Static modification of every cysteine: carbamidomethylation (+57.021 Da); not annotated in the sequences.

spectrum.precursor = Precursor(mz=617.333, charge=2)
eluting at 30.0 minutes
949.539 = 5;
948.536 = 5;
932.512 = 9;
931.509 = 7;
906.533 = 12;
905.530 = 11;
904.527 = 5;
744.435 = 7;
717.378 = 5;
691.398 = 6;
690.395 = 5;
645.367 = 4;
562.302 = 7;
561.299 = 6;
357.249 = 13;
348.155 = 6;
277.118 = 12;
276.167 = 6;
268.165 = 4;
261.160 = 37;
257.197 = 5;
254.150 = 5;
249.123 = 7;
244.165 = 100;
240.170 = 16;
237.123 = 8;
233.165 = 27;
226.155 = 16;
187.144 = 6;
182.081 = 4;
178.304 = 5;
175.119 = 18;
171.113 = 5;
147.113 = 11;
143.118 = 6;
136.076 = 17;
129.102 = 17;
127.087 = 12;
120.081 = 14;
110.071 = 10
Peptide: no reliable match
Measured neutral mass: 1232.651 Da

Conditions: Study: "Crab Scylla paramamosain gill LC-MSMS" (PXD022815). The sample was prepared from Scylla paramamosain. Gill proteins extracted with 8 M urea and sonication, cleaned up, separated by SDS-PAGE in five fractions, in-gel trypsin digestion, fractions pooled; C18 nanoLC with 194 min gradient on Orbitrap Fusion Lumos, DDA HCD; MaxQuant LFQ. Digested with trypsin. Run on Orbitrap Fusion Lumos, fragmented with HCD.